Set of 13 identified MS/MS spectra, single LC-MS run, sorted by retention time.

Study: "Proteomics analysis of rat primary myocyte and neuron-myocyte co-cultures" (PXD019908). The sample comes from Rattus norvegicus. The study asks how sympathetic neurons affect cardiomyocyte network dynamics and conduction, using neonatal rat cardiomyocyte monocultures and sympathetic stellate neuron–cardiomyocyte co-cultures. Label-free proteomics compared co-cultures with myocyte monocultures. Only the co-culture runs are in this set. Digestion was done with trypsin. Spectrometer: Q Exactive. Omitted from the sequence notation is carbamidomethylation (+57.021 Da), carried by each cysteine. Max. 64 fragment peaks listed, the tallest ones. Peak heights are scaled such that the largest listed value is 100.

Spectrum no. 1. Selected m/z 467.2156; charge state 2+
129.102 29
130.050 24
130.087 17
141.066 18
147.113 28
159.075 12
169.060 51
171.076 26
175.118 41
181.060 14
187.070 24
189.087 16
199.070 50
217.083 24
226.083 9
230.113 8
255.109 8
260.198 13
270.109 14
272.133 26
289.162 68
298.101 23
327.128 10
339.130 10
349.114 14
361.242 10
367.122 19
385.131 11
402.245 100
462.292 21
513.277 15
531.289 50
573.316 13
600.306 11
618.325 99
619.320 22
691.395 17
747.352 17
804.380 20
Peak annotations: [(175.118, "y1 +R"), (289.162, "y2 +N"), (402.245, "y3 +I"), (531.289, "y4 +E"), (618.325, "y5 +S"), (747.352, "y6 +E"), (804.380, "y7 +G"), (187.070, "b2 +EG"), (272.133, "y2-NH3"), (513.277, "y4-H2O"), (600.306, "y5-H2O"), (169.060, "b2-H2O"), (298.101, "b3-H2O"), (385.131, "b4-H2O"), (159.075, "a2"), (189.087, "int ES-CO"), (199.070, "int ES-H2O"), (217.083, "int ES")]
Top hit: EGESEINR (0.99)
PTMs: none; Formula: C36H60N12O17; Theoretical neutral mass: 932.4199 Da; Species: Rattus norvegicus

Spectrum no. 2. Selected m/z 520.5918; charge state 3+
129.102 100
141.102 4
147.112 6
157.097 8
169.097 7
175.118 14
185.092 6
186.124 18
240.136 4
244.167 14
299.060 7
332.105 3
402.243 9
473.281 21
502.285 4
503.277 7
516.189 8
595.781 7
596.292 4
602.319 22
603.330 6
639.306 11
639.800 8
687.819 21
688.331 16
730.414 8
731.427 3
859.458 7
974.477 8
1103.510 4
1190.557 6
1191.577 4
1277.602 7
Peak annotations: [(175.118, "y1 +R"), (402.243, "y4 +GGL"), (473.281, "y5 +A"), (602.319, "y6 +E"), (730.414, "y7 +K"), (859.458, "y8 +E"), (974.477, "y9 +D"), (1103.510, "y10 +E"), (1190.557, "y11 +S"), (595.781, "y11(2+)"), (1277.602, "y12 +S"), (639.306, "y12(2+)"), (687.819, "y13(2+) +P"), (186.124, "b2 +GK"), (169.097, "b2-NH3"), (157.097, "int PS-CO"), (185.092, "int PS"), (332.105, "int SED"), (516.189, "int PSSED")]
Top hit: GKPSSEDEKEAGGLR (0.99)
PTMs: none; Formula: C63H106N20O26; Theoretical neutral mass: 1558.7587 Da; Species: Rattus norvegicus

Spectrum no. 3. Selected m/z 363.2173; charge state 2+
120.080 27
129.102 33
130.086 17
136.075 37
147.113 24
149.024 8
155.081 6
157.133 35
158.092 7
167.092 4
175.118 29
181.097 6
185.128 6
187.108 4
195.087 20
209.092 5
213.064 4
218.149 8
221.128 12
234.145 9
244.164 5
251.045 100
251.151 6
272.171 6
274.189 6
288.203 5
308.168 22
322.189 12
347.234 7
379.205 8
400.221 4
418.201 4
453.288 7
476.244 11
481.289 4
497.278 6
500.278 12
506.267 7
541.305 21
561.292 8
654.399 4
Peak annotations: [(147.113, "y1 +K"), (234.145, "y2 +S"), (347.234, "y3 +L"), (541.305, "y5 +GH"), (654.399, "y6 +L"), (185.128, "b2 +AL"), (379.205, "b4 +GH"), (129.102, "y1-H2O"), (130.086, "y1-NH3"), (157.133, "a2")]
Top hit: ALGHLSK (0.99)
PTMs: none; Formula: C32H56N10O9; Theoretical neutral mass: 724.4232 Da

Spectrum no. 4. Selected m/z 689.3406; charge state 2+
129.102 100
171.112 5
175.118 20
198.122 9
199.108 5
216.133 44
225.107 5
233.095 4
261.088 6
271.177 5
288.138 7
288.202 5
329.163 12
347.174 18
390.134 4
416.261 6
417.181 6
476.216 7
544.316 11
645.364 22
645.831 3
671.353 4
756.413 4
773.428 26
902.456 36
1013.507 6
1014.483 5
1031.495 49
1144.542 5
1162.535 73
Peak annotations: [(175.118, "y1 +R"), (288.202, "y2 +I"), (416.261, "y3 +Q"), (544.316, "y4 +Q"), (645.364, "y5 +T"), (773.428, "y6 +Q"), (902.456, "y7 +E"), (1031.495, "y8 +E"), (1162.535, "y9 +M"), (645.831, "y10(2+) +K"), (216.133, "b2 +SK"), (347.174, "b3 +M"), (476.216, "b4 +E"), (271.177, "y2-NH3"), (1013.507, "y8-H2O"), (1014.483, "y8-NH3"), (1144.542, "y9-H2O"), (198.122, "b2-H2O"), (199.108, "b2-NH3"), (329.163, "b3-H2O"), (233.095, "int ME-CO"), (261.088, "int ME"), (390.134, "int MEE")]
Top hit: SKMEEQTQQIR (0.99)
PTMs: none; Formula: C55H96N18O21S; Theoretical neutral mass: 1376.6718 Da

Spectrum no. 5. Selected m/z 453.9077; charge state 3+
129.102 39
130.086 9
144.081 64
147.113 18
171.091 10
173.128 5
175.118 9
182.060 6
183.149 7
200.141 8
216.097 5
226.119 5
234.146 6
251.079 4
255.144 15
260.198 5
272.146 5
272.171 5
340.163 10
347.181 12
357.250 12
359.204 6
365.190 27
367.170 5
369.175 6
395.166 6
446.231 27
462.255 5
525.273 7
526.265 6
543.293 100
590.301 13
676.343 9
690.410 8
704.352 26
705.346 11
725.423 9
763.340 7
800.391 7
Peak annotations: [(175.118, "y1 +R"), (272.171, "y2 +P"), (359.204, "y3 +S"), (446.231, "y4 +S"), (543.293, "y5 +P"), (272.146, "y5(2+)"), (365.190, "b3 +NIH"), (462.255, "b4 +P"), (590.301, "b5 +Q"), (704.352, "b6 +N"), (255.144, "y2-NH3"), (525.273, "y5-H2O"), (526.265, "y5-NH3"), (347.181, "b3-H2O"), (800.391, "b7-NH3"), (200.141, "a2"), (226.119, "int PQ"), (340.163, "int PQN"), (369.175, "int PSSP")]
Top hit: NIHPQNLPSSPR (0.99)
PTMs: none; Formula: C58H94N20O18; Theoretical neutral mass: 1358.7055 Da; Species: Rattus norvegicus

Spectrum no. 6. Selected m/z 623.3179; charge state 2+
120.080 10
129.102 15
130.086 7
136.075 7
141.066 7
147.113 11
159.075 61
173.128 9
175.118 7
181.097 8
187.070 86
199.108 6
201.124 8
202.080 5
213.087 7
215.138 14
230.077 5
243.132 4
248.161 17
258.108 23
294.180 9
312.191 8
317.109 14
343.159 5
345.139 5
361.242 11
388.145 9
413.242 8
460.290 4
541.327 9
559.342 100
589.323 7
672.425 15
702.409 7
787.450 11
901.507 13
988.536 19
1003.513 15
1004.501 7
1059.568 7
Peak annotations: [(147.113, "y1 +K"), (248.161, "y2 +T"), (361.242, "y3 +L"), (559.342, "y5 +PT"), (672.425, "y6 +I"), (787.450, "y7 +D"), (901.507, "y8 +N"), (988.536, "y9 +S"), (1059.568, "y10 +A"), (187.070, "b2 +DA"), (258.108, "b3 +A"), (345.139, "b4 +S"), (129.102, "y1-H2O"), (130.086, "y1-NH3"), (541.327, "y5-H2O"), (159.075, "a2"), (181.097, "int PT-H2O"), (199.108, "int PT"), (202.080, "int SN"), (215.138, "int TL"), (230.077, "int ND"), (294.180, "int IPT-H2O"), (312.191, "int IPT"), (317.109, "int SND"), (343.159, "int NDI"), (388.145, "int ASND")]
Top hit: DAASNDIPTLTK (0.99)
PTMs: none; Formula: C52H88N14O21; Theoretical neutral mass: 1244.6248 Da; Species: Rattus norvegicus

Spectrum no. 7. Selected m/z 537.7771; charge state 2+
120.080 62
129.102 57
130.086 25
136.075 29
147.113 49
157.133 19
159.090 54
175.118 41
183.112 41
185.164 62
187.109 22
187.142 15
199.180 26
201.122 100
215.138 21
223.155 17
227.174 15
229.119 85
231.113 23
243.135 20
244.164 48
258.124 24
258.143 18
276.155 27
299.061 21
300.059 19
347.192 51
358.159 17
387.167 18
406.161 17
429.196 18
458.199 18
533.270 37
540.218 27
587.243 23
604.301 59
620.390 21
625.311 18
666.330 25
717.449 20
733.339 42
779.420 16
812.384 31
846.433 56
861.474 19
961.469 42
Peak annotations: [(147.113, "y1 +K"), (276.155, "y2 +E"), (347.192, "y3 +A"), (533.270, "y4 +W"), (604.301, "y5 +A"), (733.339, "y6 +E"), (846.433, "y7 +L"), (961.469, "y8 +D"), (229.119, "b2 +LD"), (129.102, "y1-H2O"), (130.086, "y1-NH3"), (258.143, "y2-H2O"), (201.122, "a2"), (215.138, "int LE-CO"), (243.135, "int LE"), (258.124, "int AW"), (358.159, "int DLE"), (387.167, "int EAW"), (429.196, "int DLEA"), (159.090, "immonium W")]
Top hit: LDLEAWAEK (0.99)
PTMs: none; Formula: C49H75N11O16; Theoretical neutral mass: 1073.5393 Da; Species: Rattus norvegicus

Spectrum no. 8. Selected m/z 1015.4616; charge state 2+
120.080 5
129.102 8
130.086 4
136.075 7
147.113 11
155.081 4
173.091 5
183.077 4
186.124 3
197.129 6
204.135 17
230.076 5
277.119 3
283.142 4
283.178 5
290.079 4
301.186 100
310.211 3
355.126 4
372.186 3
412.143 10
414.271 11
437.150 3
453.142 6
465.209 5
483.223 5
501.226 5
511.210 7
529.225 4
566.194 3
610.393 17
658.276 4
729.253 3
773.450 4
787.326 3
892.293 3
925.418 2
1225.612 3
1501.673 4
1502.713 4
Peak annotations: [(147.113, "y1 +K"), (204.135, "y2 +G"), (301.186, "y3 +P"), (414.271, "y4 +I"), (610.393, "y6 +PV"), (773.450, "y7 +Y"), (529.225, "b6"), (129.102, "y1-H2O"), (130.086, "y1-NH3"), (186.124, "y2-H2O"), (283.178, "y3-H2O"), (183.077, "b2-H2O"), (355.126, "b4-H2O"), (412.143, "b5-H2O"), (511.210, "b6-H2O"), (658.276, "b7-H2O"), (787.326, "b8-H2O"), (173.091, "a2"), (501.226, "a6"), (155.081, "int PG"), (197.129, "int PV"), (230.076, "int GDG"), (277.119, "int FE"), (290.079, "int EC"), (310.211, "int PVI"), (437.150, "int FEC"), (453.142, "int CEY"), (566.194, "int FECE"), (120.080, "immonium F"), (136.075, "immonium Y")]
Top hit: EAGDGVFECEYYPVIPGK (0.90)
PTMs: only the fixed ones; Formula: C92H132N20O30S; Theoretical neutral mass: 2028.9139 Da; Species: Rattus norvegicus

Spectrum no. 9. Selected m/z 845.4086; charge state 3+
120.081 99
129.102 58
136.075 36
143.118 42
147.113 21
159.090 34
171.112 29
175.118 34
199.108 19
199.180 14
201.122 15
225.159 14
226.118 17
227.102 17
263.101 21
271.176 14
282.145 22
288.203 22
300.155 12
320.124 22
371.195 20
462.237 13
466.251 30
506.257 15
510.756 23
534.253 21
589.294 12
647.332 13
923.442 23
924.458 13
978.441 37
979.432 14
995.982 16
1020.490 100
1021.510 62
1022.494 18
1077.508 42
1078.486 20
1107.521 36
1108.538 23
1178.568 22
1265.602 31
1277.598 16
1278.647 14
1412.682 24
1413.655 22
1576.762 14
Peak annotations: [(175.118, "y1 +R"), (466.251, "y4 +PHG"), (923.442, "y8"), (462.237, "y8(2+)"), (1020.490, "y9 +P"), (510.756, "y9(2+)"), (1107.521, "y10 +S"), (1178.568, "y11 +A"), (1265.602, "y12 +S"), (1412.682, "y13 +F"), (171.112, "b2 +GL"), (589.294, "b6"), (143.118, "a2"), (199.108, "int PT"), (201.122, "int SL"), (263.101, "int FD"), (282.145, "int SPP"), (300.155, "int PTT"), (320.124, "int FDG"), (534.253, "int PTTAY"), (120.081, "immonium F"), (136.075, "immonium Y")]
Top hit: GLFDGVPTTAYFSASPPSLCPHGR (0.90)
PTMs: only the fixed ones; Formula: C114H168N30O34S; Theoretical neutral mass: 2533.2060 Da; Species: Rattus norvegicus

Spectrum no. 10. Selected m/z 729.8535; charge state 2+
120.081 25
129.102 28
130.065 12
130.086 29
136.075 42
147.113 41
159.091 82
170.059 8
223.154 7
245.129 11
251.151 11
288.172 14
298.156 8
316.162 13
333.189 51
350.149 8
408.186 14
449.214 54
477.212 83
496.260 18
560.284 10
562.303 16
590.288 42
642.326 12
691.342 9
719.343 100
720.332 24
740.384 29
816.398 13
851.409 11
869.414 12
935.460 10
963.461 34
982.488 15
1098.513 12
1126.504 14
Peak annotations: [(147.113, "y1 +K"), (333.189, "y2 +W"), (496.260, "y3 +Y"), (740.384, "y5 +PF"), (869.414, "y6 +E"), (982.488, "y7 +L"), (560.284, "y8(2+) +H"), (477.212, "b4"), (590.288, "b5 +L"), (719.343, "b6 +E"), (816.398, "b7 +P"), (963.461, "b8 +F"), (1126.504, "b9 +Y"), (129.102, "y1-H2O"), (130.086, "y1-NH3"), (316.162, "y2-NH3"), (851.409, "y6-H2O"), (449.214, "a4"), (691.342, "a6"), (935.460, "a8"), (223.154, "int LH-CO"), (245.129, "int PF"), (251.151, "int LH"), (350.149, "int YW"), (120.081, "immonium F"), (136.075, "immonium Y"), (159.091, "immonium W")]
Top hit: [Gln->pyro-Glu]-QDLHLEPFYWK (0.99)
PTMs: cyclisation to pyroglutamate on the N-terminus; Formula: C72H95N15O18; Theoretical neutral mass: 1457.6980 Da

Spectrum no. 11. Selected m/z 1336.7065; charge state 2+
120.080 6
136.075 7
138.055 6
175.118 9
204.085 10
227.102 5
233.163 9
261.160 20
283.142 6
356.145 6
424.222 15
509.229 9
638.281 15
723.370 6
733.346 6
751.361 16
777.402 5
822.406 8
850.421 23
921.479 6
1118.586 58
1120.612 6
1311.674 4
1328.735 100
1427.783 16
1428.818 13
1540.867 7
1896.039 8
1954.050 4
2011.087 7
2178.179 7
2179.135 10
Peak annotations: [(175.118, "y1 +R"), (1118.586, "y10"), (1328.735, "y12 +PI"), (1427.783, "y13 +V"), (1540.867, "y14 +L"), (1896.039, "y17 +PEE"), (2178.179, "y21"), (261.160, "b2 +LF"), (424.222, "b3 +Y"), (777.402, "b8"), (233.163, "a2"), (227.102, "int PE"), (283.142, "int PAGG"), (356.145, "int PEE"), (120.080, "immonium F"), (136.075, "immonium Y")]
Top hit: LFYAPAGGPEELVPIPGNTNYAILR (0.90)
PTMs: none; Formula: C125H190N30O35; Theoretical neutral mass: 2671.4010 Da; Species: Rattus norvegicus

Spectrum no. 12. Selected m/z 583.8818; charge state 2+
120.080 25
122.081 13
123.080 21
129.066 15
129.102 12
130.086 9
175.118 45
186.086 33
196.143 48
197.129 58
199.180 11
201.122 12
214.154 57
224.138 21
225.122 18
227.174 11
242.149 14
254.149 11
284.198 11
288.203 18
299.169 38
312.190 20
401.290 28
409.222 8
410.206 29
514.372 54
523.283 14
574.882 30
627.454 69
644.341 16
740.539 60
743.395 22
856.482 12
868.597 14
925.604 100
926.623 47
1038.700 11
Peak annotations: [(175.118, "y1 +R"), (288.203, "y2 +L"), (401.290, "y3 +L"), (514.372, "y4 +L"), (627.454, "y5 +L"), (740.539, "y6 +L"), (868.597, "y7 +Q"), (1038.700, "y9 +LG"), (242.149, "b2 +QL"), (299.169, "b3 +G"), (224.138, "b2-H2O"), (225.122, "b2-NH3"), (409.222, "b4-H2O"), (410.206, "b4-NH3"), (523.283, "b5-NH3"), (214.154, "a2"), (574.882, "parent-H2O(2+)"), (186.086, "int GQ"), (199.180, "int LL-CO"), (227.174, "int LL")]
Top hit: QLGQLLLLLR (0.99)
PTMs: none; Formula: C54H99N15O13; Theoretical neutral mass: 1165.7547 Da; Species: Rattus norvegicus

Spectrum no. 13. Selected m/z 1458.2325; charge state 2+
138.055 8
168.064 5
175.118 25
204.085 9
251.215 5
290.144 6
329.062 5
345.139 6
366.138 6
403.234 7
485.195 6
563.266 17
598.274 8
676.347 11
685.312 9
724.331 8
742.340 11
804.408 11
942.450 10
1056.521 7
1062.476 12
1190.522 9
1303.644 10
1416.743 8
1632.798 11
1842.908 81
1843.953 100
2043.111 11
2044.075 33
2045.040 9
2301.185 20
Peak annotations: [(175.118, "y1 +R"), (290.144, "y2 +D"), (403.234, "y3 +L"), (563.266, "y4 +C"), (676.347, "y5 +L"), (804.408, "y6 +Q"), (1062.476, "y8 +EE"), (1303.644, "y10 +LQ"), (1416.743, "y11 +L"), (1632.798, "y13 +SE"), (1842.908, "y15 +PL"), (345.139, "b4"), (485.195, "b6-H2O"), (598.274, "b7-H2O"), (742.340, "b9-H2O"), (942.450, "b11-H2O")]
Top hit: GEGTGTLGSISLPLSELLQEEQLCLDR (0.90)
PTMs: only the fixed ones; Formula: C123H207N33O46S; Theoretical neutral mass: 2914.4594 Da; Species: Rattus norvegicus